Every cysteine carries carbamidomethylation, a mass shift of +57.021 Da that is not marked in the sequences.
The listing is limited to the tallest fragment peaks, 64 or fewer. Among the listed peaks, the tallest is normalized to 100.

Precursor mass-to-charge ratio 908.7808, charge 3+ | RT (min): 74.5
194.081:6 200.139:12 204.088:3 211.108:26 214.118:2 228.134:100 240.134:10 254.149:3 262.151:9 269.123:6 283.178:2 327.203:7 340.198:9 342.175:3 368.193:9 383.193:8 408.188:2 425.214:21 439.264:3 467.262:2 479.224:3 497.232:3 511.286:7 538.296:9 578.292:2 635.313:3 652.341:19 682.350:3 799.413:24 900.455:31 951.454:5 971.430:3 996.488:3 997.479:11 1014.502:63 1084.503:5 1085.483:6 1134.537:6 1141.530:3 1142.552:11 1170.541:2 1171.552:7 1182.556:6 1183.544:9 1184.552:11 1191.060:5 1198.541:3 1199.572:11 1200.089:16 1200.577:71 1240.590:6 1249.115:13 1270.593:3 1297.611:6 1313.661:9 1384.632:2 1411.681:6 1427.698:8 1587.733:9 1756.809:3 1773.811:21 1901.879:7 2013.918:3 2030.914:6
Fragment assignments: 262.151: y2 | 425.214: y3 | 652.341: y5 | 799.413: y6 | 900.455: y7 | 1014.502: y8 | 1200.577: y9 | 1313.661: y10 | 1427.698: y11 | 1587.733: y12 | 1773.811: y14 | 1901.879: y15 | 951.454: y15^2 | 2030.914: y16 | 1142.552: y19^2 | 1199.572: y21^2 | 1249.115: y22^2 | 228.134: b2 | 327.203: b3 | 538.296: b6 | 1297.611: b13 | 1411.681: b14 | 408.188: y3-NH3 | 635.313: y5-NH3 | 996.488: y8-H2O | 997.479: y8-NH3 | 1182.556: y9-H2O | 1183.544: y9-NH3 | 2013.918: y16-NH3 | 1191.060: y21-NH3^2 | 1240.590: y22-NH3^2 | 211.108: b2-NH3 | 578.292: b7-NH3 | 467.262: b10-H2O^2 | 200.139: a2 | 214.118: internal VGG | 254.149: internal PGV | 269.123: internal GGPG | 342.175: internal QVGG | 383.193: internal PGVE | 511.286: internal PGVEK | 1184.552: y9-NH3 13C
Possible identities: {"VQVGGPGVEKGECNLWNTFNIYSR": "99%"}
Formula: C120H182N34O37S | Error: +2.9 ppm | Matched intensity: 84% | Backbone bonds with an ion: 17 of 23 | Source protein: Filamin-A (DPMN_032751, A0A9D4RKE0) | Location: 450-473 | Protein's organism: Dreissena polymorpha | Residues the ladder does not order: V1-Q2, G7-V8, G11-E12, N20-I21, S23-R24

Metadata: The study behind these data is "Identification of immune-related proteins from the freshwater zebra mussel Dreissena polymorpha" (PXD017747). Derived from Dreissena polymorpha. Protease for the digest: trypsin. For these measurements the instrument was Q Exactive HF.